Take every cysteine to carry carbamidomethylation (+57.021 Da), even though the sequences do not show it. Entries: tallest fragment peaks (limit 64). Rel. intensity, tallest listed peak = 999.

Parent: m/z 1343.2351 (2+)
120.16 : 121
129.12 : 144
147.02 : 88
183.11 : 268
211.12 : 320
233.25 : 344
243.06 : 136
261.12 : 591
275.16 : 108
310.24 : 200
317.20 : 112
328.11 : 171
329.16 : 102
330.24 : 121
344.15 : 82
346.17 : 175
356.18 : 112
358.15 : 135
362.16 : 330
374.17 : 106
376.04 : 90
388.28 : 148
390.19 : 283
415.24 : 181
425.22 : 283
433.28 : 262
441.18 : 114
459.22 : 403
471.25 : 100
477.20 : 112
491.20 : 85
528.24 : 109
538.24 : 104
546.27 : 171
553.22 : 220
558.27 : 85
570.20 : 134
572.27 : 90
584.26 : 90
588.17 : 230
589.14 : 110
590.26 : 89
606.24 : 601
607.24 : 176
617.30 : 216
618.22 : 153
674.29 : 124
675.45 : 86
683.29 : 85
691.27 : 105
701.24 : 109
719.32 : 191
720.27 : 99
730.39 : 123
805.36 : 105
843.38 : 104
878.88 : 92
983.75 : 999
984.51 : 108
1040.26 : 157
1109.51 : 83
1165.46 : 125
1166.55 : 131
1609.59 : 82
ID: EMLPIVDKPMIQYIVDEIVAAGIK
Confidence: 0.90
Close rivals: FLETDIPLFGICLGHQLLALASGAK selected as M+1 0.05
The evidence is split between these peptides.
Molecular formula: C123H205N27O35S2
Calculated mass: 2684.4533 Da
Precursor mass error: +0.9 ppm
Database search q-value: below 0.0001
Annotation, assuming the first:
* 129.12 = y1-H2O
* 147.02 = y1
* 233.25 = a2
* 243.06 = b2-H2O
* 261.12 = b2
* 317.20 = y3
* 346.17 = a3
* 356.18 = b3-H2O
* 374.17 = b3
* 388.28 = y4
* 441.18 = y5-H2O
* 459.22 = y5
* 471.25 = b4
* 558.27 = y6
* 584.26 = b5
* 683.29 = b6

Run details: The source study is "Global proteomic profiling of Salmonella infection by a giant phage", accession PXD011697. The biological material was derived from Salmonella phage SPN3US. Recorded for this sample: material: cells; medium: M9CA medium with glucose. The proteins underwent trypsin digestion. Acquisition was done on Orbitrap Fusion Lumos. Low-resolution MS/MS; allow 0.5 m/z on fragment masses.